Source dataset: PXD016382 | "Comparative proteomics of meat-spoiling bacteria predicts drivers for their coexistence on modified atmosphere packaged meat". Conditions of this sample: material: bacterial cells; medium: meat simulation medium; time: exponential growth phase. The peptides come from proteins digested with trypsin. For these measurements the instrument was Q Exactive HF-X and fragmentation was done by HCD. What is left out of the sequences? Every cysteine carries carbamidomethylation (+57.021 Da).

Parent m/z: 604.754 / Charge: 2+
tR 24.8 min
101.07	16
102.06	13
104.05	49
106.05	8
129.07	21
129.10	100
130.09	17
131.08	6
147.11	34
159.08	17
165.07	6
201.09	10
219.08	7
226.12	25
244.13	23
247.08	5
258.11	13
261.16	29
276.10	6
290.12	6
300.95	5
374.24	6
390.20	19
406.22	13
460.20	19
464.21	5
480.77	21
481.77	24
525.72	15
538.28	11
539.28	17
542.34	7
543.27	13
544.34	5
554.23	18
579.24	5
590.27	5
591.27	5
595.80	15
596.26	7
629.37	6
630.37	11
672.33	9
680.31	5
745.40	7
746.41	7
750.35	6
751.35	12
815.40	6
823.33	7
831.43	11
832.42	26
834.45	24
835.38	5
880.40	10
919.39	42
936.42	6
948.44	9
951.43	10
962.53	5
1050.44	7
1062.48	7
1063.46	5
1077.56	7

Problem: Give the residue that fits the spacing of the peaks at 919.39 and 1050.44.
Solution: Subtraction gives 131.05, which matches the residue mass of methionine (M) (131.04).

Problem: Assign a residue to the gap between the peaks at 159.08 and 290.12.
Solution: Taking the difference yields 131.04, in agreement with methionine (M), residue mass 131.04.

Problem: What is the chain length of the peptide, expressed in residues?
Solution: Peptide length = 10 residues.

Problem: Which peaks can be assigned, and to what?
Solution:
147.11: y1
406.22: y3
672.33: y5
919.39: y7
460.20: y7(2+)
1050.44: y8
525.72: y8(2+)
554.23: y9(2+)
159.08: b2
290.12: b3
129.10: y1-H2O
130.09: y1-NH3
131.08: a2
276.10: int(GMS)
102.06: immonium E
104.05: immonium M

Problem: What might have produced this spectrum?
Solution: TGMSCEHCVK, firm

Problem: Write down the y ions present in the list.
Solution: y1, y3, y5, y7, y8 and y9.